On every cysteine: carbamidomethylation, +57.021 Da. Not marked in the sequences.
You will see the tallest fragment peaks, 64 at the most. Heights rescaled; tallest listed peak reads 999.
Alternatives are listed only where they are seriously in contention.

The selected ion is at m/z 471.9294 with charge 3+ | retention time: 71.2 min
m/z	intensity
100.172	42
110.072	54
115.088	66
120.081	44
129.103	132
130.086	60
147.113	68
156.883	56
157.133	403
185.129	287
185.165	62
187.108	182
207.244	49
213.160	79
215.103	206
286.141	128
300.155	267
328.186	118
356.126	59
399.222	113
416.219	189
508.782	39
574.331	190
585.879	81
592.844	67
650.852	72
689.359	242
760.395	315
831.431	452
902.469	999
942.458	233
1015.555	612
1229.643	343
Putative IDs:
1) LADVLAAAN(deam)ARAEK	confident, 99%
Matched intensity: 87% | Backbone bonds with an ion: 10 of 13 | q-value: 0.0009 | Measured neutral mass: 1412.766 Da | Residues whose order the peaks leave open: A10-E13
Fragment assignments:
100.172	42	?
110.072	54	?
115.088	66	?
120.081	44	?
129.103	132	y1-H2O
130.086	60	y1-NH3
147.113	68	y1
156.883	56	?
157.133	403	a2
185.129	287	b2
185.165	62	internal VL-CO
187.108	182	internal DV-CO
207.244	49	?
213.160	79	internal VL
215.103	206	internal DV
286.141	128	internal ADV
300.155	267	b3
328.186	118	internal DVL
356.126	59	?
399.222	113	b4
416.219	189	y8++
508.782	39	?
574.331	190	y5
585.879	81	?
592.844	67	?
650.852	72	y13++
689.359	242	y6
760.395	315	y7
831.431	452	y8
902.469	999	y9
942.458	233	?
1015.555	612	y10
1229.643	343	y12

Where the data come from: The specimen is from Salmonella enterica subsp. enterica serovar Typhimurium str. 14028S. Sample conditions: strain: 14028s (NCTC 12023); genotype: wild type; material: whole cell lysate; treatment: growth temperature 20 °C; medium: LB medium. Protein digestion was performed with trypsin. Measured on Q Exactive.